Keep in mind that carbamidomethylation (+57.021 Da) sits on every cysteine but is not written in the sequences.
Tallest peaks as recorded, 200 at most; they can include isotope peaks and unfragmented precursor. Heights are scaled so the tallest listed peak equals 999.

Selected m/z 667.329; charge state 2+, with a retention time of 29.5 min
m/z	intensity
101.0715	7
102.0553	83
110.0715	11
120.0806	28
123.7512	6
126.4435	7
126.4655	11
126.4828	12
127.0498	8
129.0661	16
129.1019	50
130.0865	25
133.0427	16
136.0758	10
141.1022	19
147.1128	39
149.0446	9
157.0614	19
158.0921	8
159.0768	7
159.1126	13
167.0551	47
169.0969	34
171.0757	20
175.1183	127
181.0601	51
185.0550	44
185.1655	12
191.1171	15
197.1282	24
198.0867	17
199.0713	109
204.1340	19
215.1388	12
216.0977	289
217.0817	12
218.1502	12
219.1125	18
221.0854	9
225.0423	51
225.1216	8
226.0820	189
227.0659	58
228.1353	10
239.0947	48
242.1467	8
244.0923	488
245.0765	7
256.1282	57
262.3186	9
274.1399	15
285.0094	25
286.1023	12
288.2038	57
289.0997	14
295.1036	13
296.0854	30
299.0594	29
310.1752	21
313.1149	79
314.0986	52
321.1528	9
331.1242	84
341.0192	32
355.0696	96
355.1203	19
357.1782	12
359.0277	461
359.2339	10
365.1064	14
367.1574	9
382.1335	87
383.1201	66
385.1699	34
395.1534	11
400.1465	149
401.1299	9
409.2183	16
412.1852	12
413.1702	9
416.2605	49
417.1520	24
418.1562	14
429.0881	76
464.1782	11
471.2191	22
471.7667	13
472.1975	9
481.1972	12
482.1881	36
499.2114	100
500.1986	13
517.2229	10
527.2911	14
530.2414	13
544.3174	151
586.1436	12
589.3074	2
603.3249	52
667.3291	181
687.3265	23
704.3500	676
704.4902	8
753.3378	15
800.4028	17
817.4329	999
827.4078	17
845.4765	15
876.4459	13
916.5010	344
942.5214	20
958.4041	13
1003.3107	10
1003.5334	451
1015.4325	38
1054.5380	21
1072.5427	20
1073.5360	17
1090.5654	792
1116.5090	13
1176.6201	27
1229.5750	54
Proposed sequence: NESSVICQQLR
ID confidence: 99%
Theoretical neutral mass: 1332.6456 Da
Intensity explained: 71%
Bonds covered: 9 of 10
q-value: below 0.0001
Protein's organism: Sordaria macrospora
Stretches of unproven order: N1-E2
Assigned peaks:
imm Q	101.0715
imm E	102.0553
imm C(cam)	133.0427
y1-NH3	158.0921
y1	175.1183
int(ES-H2O)	199.0713
a2	216.0977
int(ES)	217.0817
b2-H2O	226.0820
b2-NH3	227.0659
b2	244.0923
int(SSV-H2O)	256.1282
int(SSV)	274.1399
y2	288.2038
b3-H2O	313.1149
b3-NH3	314.0986
b3	331.1242
b4-H2O	400.1465
b4-NH3	401.1299
y6^2+	409.2183
y3	416.2605
int(CQQ)	417.1520
int(CQQ) iso1	418.1562
b5-H2O	499.2114
b5-NH3	500.1986
b5	517.2229
y4-NH3	527.2911
int(ICQQ)	530.2414
y4	544.3174
precursor^2+	667.3291
y5-NH3	687.3265
y5	704.3500
y6-NH3	800.4028
y6	817.4329
y7	916.5010
y8	1003.5334
y9	1090.5654

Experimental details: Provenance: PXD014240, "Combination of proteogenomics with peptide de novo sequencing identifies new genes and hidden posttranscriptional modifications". The origin of the sample is Sordaria macrospora. Recorded for this sample: strain: R19027 (wild type); genotype: wild type; genome: PRJNA391581; material: mycelium; time: 7 days; medium: BMM liquid medium; method: trypsin digestion, pH 8. The proteins were cleaved with trypsin.